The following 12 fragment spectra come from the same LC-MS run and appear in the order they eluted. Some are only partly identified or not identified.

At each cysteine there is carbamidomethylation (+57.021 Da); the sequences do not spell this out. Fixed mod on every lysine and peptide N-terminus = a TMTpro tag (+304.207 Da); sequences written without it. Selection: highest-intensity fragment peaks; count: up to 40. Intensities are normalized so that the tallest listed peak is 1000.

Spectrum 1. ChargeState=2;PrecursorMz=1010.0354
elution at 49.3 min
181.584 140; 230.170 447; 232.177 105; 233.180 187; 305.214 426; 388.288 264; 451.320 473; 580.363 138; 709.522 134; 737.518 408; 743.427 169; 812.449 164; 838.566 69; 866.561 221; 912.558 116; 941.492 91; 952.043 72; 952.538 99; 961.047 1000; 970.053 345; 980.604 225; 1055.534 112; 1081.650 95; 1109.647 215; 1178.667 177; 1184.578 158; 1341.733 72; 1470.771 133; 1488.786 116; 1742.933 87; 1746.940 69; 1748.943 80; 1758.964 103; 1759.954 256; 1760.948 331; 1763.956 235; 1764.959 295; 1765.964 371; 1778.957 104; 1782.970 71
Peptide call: KENES(+79.97)YEK
ID confidence: firm, 99%
Mods: phosphorylation on S5 | Error: +1.0 ppm | Neutral mass: 2018.056 Da
Matched peaks: 961.047 -> parent-98^2; 451.320 -> y1; 305.214 -> cleaved tag; 737.518 -> b1; 980.604 -> b3; 866.561 -> b2; 1109.647 -> b4; 1178.667 -> b5-98; 743.427 -> y3; 812.449 -> y4-98; 1184.578 -> y7-98; 580.363 -> y2; 709.522 -> a1; 1470.771 -> b7-98; 1055.534 -> y6-98; 1081.650 -> a4; 941.492 -> y5-98; 1341.733 -> b6-98; 838.566 -> a2

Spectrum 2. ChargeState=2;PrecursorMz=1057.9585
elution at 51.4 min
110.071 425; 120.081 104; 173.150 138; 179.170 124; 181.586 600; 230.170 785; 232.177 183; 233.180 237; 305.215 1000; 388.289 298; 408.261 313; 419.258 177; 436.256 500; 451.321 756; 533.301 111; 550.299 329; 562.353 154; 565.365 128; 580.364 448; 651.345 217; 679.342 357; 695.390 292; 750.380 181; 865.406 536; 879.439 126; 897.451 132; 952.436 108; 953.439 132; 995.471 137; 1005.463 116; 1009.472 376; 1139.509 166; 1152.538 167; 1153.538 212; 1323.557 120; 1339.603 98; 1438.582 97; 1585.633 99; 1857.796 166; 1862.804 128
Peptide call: MNEADSADS(+79.97)DDEK
ID confidence: good, 85%
Also possible: MNEADS(+79.97)ADSDDEK, speculative, 15%
Localization is not certain.
Mods: phosphorylation on S9 | Error: +0.8 ppm | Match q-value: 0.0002 | Neutral mass: 2113.902 Da
Matched peaks under the best match: 305.215 -> cleaved tag; 451.321 -> y1; 865.406 -> b5; 436.256 -> b1; 580.364 -> y2; 679.342 -> b3; 550.299 -> b2; 408.261 -> a1; 695.390 -> y3; 651.345 -> a3; 1153.538 -> y8-98 isotope; 750.380 -> b4; 1152.538 -> y8-98; 562.353 -> y2-18; 879.439 -> y5-98; 1005.463 -> b7-18; 952.436 -> b6

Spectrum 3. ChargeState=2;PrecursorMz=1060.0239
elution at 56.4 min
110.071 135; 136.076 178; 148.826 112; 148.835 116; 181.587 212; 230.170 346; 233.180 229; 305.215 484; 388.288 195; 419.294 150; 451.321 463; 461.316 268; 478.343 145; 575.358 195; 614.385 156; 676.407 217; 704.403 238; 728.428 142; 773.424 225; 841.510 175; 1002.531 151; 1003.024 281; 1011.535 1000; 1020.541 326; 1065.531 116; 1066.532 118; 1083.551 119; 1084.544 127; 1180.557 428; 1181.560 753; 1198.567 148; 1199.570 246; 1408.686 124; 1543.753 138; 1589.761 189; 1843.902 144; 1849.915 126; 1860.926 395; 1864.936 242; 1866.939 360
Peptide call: RNES(+79.97)YEDINYK
ID confidence: firm, 99%
Mods: phosphorylation on S4 | Error: +2.5 ppm | Neutral mass: 2118.033 Da
Matched peaks: 305.215 -> cleaved tag; 451.321 -> y1; 1180.557 -> b7-98; 461.316 -> b1; 704.403 -> b3; 773.424 -> b4-98; 676.407 -> a3; 575.358 -> b2; 136.076 -> Y immonium; 841.510 -> y4; 614.385 -> y2; 728.428 -> y3; 1066.532 -> b6-98 isotope; 1065.531 -> b6-98

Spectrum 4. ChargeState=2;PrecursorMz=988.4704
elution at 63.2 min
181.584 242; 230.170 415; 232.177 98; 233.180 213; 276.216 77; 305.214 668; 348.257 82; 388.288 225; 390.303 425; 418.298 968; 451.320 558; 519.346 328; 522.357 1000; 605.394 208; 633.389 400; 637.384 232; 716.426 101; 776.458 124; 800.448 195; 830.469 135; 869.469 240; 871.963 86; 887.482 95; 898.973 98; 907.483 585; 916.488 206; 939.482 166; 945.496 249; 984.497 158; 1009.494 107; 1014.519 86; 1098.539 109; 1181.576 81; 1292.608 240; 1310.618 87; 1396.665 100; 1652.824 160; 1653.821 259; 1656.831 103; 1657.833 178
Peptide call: LTNM(+15.99)NDS(+79.97)YDAK
ID confidence: firm, 99%
Mods: oxidation on M4 and phosphorylation on S7 | Error: +0.4 ppm | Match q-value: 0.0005 | Neutral mass: 1974.926 Da
Matched peaks: 522.357 -> y2; 418.298 -> b1; 305.214 -> cleaved tag; 451.320 -> y1; 390.303 -> a1; 633.389 -> b3; 519.346 -> b2; 945.496 -> b6-64; 869.469 -> y5-98; 637.384 -> y3; 605.394 -> a3; 800.448 -> y4; 939.482 -> parent-98^2; 984.497 -> y6-98; 830.469 -> b5-64; 1098.539 -> y7-98; 1009.494 -> b6; 716.426 -> b4-64

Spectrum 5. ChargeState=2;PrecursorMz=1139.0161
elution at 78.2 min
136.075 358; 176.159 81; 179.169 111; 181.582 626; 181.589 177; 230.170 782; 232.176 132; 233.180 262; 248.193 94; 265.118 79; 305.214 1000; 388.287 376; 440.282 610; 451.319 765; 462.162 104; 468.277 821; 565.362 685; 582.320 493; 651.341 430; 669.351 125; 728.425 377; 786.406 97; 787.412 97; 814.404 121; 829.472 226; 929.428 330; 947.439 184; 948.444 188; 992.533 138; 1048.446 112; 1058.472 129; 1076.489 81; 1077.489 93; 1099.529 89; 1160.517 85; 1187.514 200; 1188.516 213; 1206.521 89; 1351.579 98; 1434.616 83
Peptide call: YNS(+79.97)YDEEYTYNK
ID confidence: firm, 99%
Mods: phosphorylation on S3 | Error: +0.2 ppm | Neutral mass: 2276.018 Da
Matched peaks: 305.214 -> cleaved tag; 468.277 -> b1; 451.319 -> y1; 565.362 -> y2; 440.282 -> a1; 582.320 -> b2; 651.341 -> b3-98; 728.425 -> y3; 136.075 -> Y immonium; 929.428 -> b5-98; 829.472 -> y4; 1188.516 -> b7-98 isotope; 1187.514 -> b7-98; 992.533 -> y5; 1058.472 -> b6-98; 814.404 -> b4-98; 265.118 -> YT internal

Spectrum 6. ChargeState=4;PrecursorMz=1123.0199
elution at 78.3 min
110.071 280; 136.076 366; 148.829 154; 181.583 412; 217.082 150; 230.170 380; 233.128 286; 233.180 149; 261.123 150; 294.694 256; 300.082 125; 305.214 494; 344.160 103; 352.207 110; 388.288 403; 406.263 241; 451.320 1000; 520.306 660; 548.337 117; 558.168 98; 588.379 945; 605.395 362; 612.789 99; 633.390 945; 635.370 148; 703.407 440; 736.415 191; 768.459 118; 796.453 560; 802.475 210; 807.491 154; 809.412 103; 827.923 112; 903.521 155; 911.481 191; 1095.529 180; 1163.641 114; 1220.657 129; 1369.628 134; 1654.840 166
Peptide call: TNIYDS(+79.97)DEESESSEETSKDPYSSGPYTVDHK
ID confidence: fair, 80%
Neutral mass: 4488.050 Da
Matched peaks: 451.320 -> y1; 588.379 -> y2; 633.390 -> b3; 520.306 -> b2; 796.453 -> b4; 305.214 -> cleaved tag; 703.407 -> y3; 136.076 -> Y immonium; 605.395 -> a3; 233.128 -> PY-28 internal; 110.071 -> H immonium; 294.694 -> y2^2; 406.263 -> b1; 802.475 -> y4; 736.415 -> TSKD internal; 911.481 -> b5; 1095.529 -> b7-98; 1654.840 -> y12; 903.521 -> y5; 217.082 -> ES internal; 261.123 -> PY internal; 635.370 -> SKD internal; 1220.657 -> y8; 768.459 -> a4; 548.337 -> KD internal; 1163.641 -> y7; 827.923 -> y12^2; 352.207 -> y3^2

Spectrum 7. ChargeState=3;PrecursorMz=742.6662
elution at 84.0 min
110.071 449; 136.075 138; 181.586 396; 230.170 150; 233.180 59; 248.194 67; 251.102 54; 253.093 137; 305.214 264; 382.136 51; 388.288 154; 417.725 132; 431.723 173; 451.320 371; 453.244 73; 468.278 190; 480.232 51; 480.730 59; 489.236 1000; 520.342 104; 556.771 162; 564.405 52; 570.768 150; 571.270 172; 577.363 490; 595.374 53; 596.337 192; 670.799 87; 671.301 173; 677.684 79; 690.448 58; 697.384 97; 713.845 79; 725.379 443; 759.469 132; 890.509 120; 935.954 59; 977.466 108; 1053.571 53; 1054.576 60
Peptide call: YQEHDYMS(+79.97)IGS(+79.97)K
ID confidence: firm, 99%
Mods: phosphorylation on S8 and phosphorylation on S11 | Error: +0.2 ppm | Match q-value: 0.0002 | Neutral mass: 2224.977 Da
Matched peaks: 489.236 -> b5^2; 577.363 -> y3-98; 110.071 -> H immonium; 725.379 -> b3; 451.320 -> y1; 305.214 -> cleaved tag; 596.337 -> b2; 468.278 -> b1; 431.723 -> b4^2; 571.270 -> b6^2 isotope; 570.768 -> b6^2; 136.075 -> Y immonium; 253.093 -> HD internal; 977.466 -> b5; 520.342 -> y2-98; 697.384 -> a3; 670.799 -> b8-98^2; 480.730 -> b5-18^2 isotope; 690.448 -> y4-98; 480.232 -> b5-18^2; 382.136 -> EHD internal

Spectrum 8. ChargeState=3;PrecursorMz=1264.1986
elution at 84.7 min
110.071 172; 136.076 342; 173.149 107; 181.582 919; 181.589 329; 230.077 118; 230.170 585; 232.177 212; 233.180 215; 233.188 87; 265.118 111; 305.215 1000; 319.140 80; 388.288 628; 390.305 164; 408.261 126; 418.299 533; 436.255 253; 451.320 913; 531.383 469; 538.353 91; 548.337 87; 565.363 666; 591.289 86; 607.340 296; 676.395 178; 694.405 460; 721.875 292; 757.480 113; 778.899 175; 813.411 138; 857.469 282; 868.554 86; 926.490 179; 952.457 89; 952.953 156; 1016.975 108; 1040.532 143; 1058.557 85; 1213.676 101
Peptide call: MKTEDNDNS(+79.97)YDEYEDDNS(+79.97)YENK
ID confidence: firm, 98%
Mods: phosphorylation on S9 and phosphorylation on S18 | Error: +0.1 ppm | Neutral mass: 3789.574 Da
Matched peaks: 305.215 -> cleaved tag; 451.320 -> y1; 565.363 -> y2; 694.405 -> y3; 136.076 -> Y immonium; 607.340 -> b5^2; 721.875 -> b7^2; 857.469 -> y4; 436.255 -> b1; 926.490 -> y5-98; 676.395 -> y3-18; 778.899 -> b8^2; 952.953 -> b11-98^2 isotope; 1040.532 -> y6-98; 813.411 -> b9-98^2; 408.261 -> a1; 230.077 -> DN internal; 1016.975 -> b12-98^2; 1213.676 -> b5; 952.457 -> b11-98^2; 548.337 -> y2-17; 868.554 -> b2

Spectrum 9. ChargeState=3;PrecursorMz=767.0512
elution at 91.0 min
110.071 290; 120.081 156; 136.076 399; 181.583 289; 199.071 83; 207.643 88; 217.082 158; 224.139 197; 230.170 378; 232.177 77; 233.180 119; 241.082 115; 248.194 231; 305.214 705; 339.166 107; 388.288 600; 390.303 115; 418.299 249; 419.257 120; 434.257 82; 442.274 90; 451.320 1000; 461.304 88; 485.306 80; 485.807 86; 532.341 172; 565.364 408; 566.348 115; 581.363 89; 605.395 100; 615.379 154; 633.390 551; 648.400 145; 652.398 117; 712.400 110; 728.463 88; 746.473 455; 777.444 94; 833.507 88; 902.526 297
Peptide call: LGGTISS(+79.97)ISEEEM(+15.99)NK
ID confidence: fair, 65%
Also possible: LGGTISSIS(+79.97)EEEM(+15.99)NK, speculative, 30%
Localization is not certain.
Neutral mass: 2298.132 Da
Matched peaks under the best match: 451.320 -> y1; 305.214 -> cleaved tag; 633.390 -> b4; 746.473 -> b5; 565.364 -> y2; 902.526 -> b7-98; 418.299 -> b1; 532.341 -> b3; 217.082 -> SE internal; 615.379 -> b4-18; 648.400 -> y3-64; 390.303 -> a1; 712.400 -> y3; 605.395 -> a4; 777.444 -> y4-64; 728.463 -> b5-18; 833.507 -> b6; 199.071 -> SE-18 internal

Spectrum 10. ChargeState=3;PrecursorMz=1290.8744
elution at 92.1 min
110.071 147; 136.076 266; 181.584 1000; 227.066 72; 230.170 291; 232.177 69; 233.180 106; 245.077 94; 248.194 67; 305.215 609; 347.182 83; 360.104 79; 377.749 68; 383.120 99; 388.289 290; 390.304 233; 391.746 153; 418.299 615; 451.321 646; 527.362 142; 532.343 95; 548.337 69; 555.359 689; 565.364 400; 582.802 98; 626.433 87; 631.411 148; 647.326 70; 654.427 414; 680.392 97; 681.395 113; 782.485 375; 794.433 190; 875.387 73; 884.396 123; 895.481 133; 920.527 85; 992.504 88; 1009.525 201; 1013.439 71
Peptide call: IHVQSS(+79.97)EDENEDDEEYDS(+79.97)YINTNDNK
ID confidence: speculative, 25%
Also possible: IHVQS(+79.97)S(+79.97)EDENEDDEEYDSYINTNDNK, speculative, 15%; IHVQS(+79.97)SEDENEDDEEYDS(+79.97)YINTNDNK, speculative, 15%; IHVQSS(+79.97)EDENEDDEEYDSY(+79.97)INTNDNK, speculative, 10%
Localization is not certain.
Neutral mass: 3869.601 Da
Matched peaks under the best match: 555.359 -> b2; 451.321 -> y1; 418.299 -> b1; 305.215 -> cleaved tag; 654.427 -> b3; 565.364 -> y2; 782.485 -> b4; 136.076 -> Y immonium; 390.304 -> a1; 1009.525 -> y6; 794.433 -> y4; 391.746 -> b4^2; 110.071 -> H immonium; 527.362 -> a2; 895.481 -> y5; 680.392 -> y3; 245.077 -> ED internal; 992.504 -> y6-17; 626.433 -> a3; 360.104 -> EDD internal; 227.066 -> ED-18 internal; 548.337 -> y2-17

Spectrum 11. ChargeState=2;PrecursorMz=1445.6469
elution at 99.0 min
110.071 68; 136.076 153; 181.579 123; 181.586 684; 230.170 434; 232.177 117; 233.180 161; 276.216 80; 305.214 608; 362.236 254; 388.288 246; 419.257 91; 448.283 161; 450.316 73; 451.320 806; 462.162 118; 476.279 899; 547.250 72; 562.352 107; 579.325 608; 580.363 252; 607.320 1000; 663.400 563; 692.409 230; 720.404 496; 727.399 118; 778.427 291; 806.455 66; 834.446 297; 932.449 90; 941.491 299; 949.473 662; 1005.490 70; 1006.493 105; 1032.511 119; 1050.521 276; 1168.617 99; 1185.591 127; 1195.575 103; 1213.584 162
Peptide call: GNMINDTYYS(+79.97)DNIYDM(+15.99)EK
ID confidence: good, 90%
Also possible: GNMINDTYY(+79.97)SDNIYDM(+15.99)EK, speculative, 10%
Localization is not certain.
Mods: phosphorylation on S10 and oxidation on M16 | Error: +2.0 ppm | Neutral mass: 2889.279 Da
Matched peaks under the best match: 607.320 -> b3; 476.279 -> b2; 451.320 -> y1; 949.473 -> b6; 579.325 -> a3; 305.214 -> cleaved tag; 663.400 -> y3-64; 720.404 -> b4; 941.491 -> y5-64; 834.446 -> b5; 778.427 -> y4-64; 1050.521 -> b7; 362.236 -> b1; 580.363 -> y2; 692.409 -> a4; 1213.584 -> b8; 448.283 -> a2; 136.076 -> Y immonium; 1185.591 -> a8; 1032.511 -> b7-18; 727.399 -> y3; 562.352 -> y2-18; 1195.575 -> b8-18; 1168.617 -> y7-64; 932.449 -> b6-17; 1005.490 -> y5; 806.455 -> a5

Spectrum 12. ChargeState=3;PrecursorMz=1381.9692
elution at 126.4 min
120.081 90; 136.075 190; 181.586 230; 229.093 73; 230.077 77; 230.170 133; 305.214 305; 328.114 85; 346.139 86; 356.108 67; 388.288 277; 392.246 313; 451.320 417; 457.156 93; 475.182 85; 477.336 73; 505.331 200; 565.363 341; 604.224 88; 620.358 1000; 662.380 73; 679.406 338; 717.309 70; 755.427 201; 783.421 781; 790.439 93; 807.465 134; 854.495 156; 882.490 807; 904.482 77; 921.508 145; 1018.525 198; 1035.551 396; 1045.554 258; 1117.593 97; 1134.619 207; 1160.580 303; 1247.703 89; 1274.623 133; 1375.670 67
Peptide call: SIDYVYDNTS(+79.97)NDNNYFTDEELLVNNQNNK
ID confidence: fair, 65%
Also possible: SIDYVYDNTSNDNNYFT(+79.97)DEELLVNNQNNK, speculative, 25%; SIDYVYDNTSNDNNY(+79.97)FTDEELLVNNQNNK, speculative, 5%
Localization is not certain.
Neutral mass: 4142.886 Da
Matched peaks under the best match: 620.358 -> b3; 882.490 -> b5; 783.421 -> b4; 451.320 -> y1; 1035.551 -> y6; 565.363 -> y2; 679.406 -> y3; 392.246 -> b1; 305.214 -> cleaved tag; 1160.580 -> b7; 1045.554 -> b6; 1134.619 -> y7; 755.427 -> a4; 505.331 -> b2; 1018.525 -> y6-17; 136.075 -> Y immonium; 854.495 -> a5; 921.508 -> y5; 807.465 -> y4; 1274.623 -> b8; 1117.593 -> y7-17; 790.439 -> y4-17; 120.081 -> F immonium; 1247.703 -> y8; 230.077 -> DN internal; 904.482 -> y5-17; 229.093 -> NN internal; 662.380 -> y3-17; 477.336 -> a2; 1375.670 -> b9

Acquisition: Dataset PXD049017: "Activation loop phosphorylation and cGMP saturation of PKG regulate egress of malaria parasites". The sample was obtained from Plasmodium falciparum 3D7. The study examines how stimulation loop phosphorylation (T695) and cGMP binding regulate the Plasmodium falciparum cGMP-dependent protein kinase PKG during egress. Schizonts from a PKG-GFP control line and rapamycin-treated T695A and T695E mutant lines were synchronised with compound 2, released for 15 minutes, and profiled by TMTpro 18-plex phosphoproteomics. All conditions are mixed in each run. Recorded for this sample: strain: 3D7; material: schizonts; treatment: compound 2 for 2 h then washout for 15 min; extract: phosphopeptides (SMOAC TiO2 and Fe-NTA), high pH reversed-phase fraction; tmt mix: PKG-GFP control, pkg T695A and pkg T695E lines (rapamycin treated), 3 biological x 2 technical replicates; fraction: 4. Enzyme used for proteolysis: trypsin. MS2 spectra: HCD, acquired on Orbitrap Eclipse.